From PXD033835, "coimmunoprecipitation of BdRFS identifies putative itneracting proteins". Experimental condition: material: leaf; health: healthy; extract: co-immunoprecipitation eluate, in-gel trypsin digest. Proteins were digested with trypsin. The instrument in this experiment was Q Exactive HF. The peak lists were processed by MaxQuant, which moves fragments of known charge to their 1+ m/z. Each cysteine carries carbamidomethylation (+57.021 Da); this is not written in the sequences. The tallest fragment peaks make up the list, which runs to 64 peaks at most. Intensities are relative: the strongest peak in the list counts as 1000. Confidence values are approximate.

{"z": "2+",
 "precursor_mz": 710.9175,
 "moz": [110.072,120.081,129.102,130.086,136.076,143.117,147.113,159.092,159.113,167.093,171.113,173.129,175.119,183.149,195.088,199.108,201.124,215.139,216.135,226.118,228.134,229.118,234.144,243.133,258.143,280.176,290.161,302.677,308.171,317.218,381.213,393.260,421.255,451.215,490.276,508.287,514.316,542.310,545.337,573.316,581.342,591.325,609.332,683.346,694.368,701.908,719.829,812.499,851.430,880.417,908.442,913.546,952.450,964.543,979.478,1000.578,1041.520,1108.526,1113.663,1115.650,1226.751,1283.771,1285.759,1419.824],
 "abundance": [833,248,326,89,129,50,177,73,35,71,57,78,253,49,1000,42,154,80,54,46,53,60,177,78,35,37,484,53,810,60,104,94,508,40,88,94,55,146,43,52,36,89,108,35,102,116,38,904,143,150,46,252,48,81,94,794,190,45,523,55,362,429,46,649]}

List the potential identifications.
1. HGLLSTPAVSAVIR: confident, 99%

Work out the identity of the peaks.
110.072: immonium H | 143.117: GL-CO internal | 167.093: a2 | 171.113: GL internal | 173.129: LS-CO internal | 175.119: y1 | 195.088: b2 | 199.108: TP internal | 201.124: LS internal | 258.143: AVS internal | 280.176: a3 | 290.161: b3-H2O | 308.171: b3 | 393.260: a4 | 421.255: b4 | 490.276: b5-H2O | 508.287: b5 | 545.337: y5 | 581.342: a6 | 591.325: b6-H2O | 609.332: b6 | 701.908: precursor-H2O++ | 812.499: y8 | 913.546: y9 | 1000.578: y10 | 1113.663: y11 | 1226.751: y12 | 1283.771: y13

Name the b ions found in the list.
b2, b3, b4, b5 and b6.

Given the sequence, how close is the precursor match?
The m/z should be 710.9172 in theory, so the error is +0.5 ppm.